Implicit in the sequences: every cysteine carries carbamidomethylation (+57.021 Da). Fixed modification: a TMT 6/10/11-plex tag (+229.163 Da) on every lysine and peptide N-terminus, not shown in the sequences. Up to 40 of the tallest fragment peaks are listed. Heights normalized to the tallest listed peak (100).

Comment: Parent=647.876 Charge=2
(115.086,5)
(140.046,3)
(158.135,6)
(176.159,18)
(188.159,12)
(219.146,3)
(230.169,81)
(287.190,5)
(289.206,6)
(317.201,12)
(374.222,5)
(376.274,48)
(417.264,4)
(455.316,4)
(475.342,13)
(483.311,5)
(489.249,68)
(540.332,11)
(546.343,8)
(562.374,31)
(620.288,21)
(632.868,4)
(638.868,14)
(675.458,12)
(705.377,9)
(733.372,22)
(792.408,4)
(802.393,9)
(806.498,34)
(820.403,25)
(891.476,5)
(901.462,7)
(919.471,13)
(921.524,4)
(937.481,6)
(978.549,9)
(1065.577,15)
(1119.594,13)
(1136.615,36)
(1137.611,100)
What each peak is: y1 = 376.274, y2 = 475.342, y3 = 562.374, y4 = 675.458, y5 = 806.498, y6 = 921.524, y7 = 978.549, b1 = 317.201, b2 = 374.222, b3 = 489.249, b4 = 620.288, b5 = 733.372, b6 = 820.403, b7 = 919.471, b6-H2O = 802.393, b7-H2O = 901.462, a1 = 289.206, a5 = 705.377, a6 = 792.408, a7 = 891.476, precursor-H2O++ = 638.868, intact tag = 230.169
Top candidate: SGDMLSVK (99%)
Calculated monoisotopic mass: 1293.7368 Da | Intensity explained: 64% | Species: Nematostella vectensis | Precursor neutral mass: 1293.737 Da | Order not shown by the fragments: none

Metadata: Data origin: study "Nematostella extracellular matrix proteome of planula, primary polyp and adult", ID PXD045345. The sample was obtained from Nematostella vectensis. The sample: material: decellularized mesoglea (extracellular matrix). Digestion: trypsin. What were the spectra measured on? Q Exactive.